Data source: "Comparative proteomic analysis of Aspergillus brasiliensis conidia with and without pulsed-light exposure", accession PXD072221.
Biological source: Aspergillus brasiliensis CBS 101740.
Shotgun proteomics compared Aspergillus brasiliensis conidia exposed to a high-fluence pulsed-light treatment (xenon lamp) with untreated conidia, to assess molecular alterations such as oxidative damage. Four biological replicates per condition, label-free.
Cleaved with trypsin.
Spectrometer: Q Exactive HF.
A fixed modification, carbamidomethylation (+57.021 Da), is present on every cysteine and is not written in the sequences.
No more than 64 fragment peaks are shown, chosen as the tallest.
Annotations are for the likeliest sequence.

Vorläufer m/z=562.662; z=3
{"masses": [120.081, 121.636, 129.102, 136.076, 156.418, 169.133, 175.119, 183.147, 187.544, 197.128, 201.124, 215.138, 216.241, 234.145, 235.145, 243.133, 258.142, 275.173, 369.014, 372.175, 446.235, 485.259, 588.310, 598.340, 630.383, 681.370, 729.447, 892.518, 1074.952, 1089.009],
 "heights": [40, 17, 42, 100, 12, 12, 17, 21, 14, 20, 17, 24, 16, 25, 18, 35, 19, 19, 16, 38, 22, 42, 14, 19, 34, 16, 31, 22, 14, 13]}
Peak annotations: {"129.102": "y1-H2O", "136.076": "immonium Y", "169.133": "PV-CO internal", "197.128": "PV internal", "215.138": "a2", "243.133": "b2", "258.142": "y2-NH3", "275.173": "y2", "372.175": "b3", "485.259": "b4", "598.340": "b5", "630.383": "y5", "729.447": "y6", "892.518": "y7"}
Sequence: IEELLPVYVELLQK, confident, 99%
Formula: C80H132N16O23 | Intensity explained: 61% | Cleavages seen: 8 of 13 | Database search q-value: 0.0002 | Protein match: 5-methyltetrahydropteroyltriglutamate--homocysteine S-methyltransferase (ASPBRDRAFT_31046, A0A1L9UI03) | Location: 190-203 | Organism: Aspergillus brasiliensis | Stretches of unproven order: I1-E2, P6-V7, E10-L12, Q13-K14